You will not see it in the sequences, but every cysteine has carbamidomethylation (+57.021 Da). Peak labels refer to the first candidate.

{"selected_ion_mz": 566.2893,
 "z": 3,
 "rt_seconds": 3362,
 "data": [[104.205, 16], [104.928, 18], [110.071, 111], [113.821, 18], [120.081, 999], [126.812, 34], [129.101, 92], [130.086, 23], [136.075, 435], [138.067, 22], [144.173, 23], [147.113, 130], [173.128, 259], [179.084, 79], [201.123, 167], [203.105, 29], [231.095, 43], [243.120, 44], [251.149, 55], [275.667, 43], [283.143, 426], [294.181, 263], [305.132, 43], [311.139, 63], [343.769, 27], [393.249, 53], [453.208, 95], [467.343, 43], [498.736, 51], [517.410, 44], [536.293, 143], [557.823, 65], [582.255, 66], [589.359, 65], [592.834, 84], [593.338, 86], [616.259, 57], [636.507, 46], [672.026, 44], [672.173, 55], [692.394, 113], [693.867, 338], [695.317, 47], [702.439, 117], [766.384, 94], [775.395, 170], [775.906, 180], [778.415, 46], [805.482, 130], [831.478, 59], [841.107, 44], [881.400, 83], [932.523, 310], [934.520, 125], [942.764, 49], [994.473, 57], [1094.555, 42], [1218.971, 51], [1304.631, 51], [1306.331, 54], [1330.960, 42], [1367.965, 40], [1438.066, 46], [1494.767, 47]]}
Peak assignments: 147.113 -> y1, 294.181 -> y2, 393.249 -> y3, 692.394 -> y6, 805.482 -> y7, 934.520 -> y8, 536.293 -> y9++, 592.834 -> y10++, 693.867 -> y12++, 775.395 -> y13++, 311.139 -> b2, 1304.631 -> b11, 129.101 -> y1-H2O, 130.086 -> y1-NH3, 766.384 -> y13-H2O++, 283.143 -> a2, 251.149 -> internal LH, 453.208 -> internal SDLH, 110.071 -> immonium H, 120.081 -> immonium F, 136.075 -> immonium Y, 593.338 -> y10++ isotope
ID: FYSDLHELGELVFK (secure)
Mods: none
Theoretical neutral mass: 1695.8508 Da
Cleavages seen: 10 of 13
Residues the ladder does not order: S3-D4, G9-L11

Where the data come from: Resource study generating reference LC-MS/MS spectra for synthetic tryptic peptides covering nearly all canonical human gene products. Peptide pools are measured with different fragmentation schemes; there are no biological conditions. Sample conditions: run type: standard. Acquired with HCD fragmentation. Material: synthetic peptides.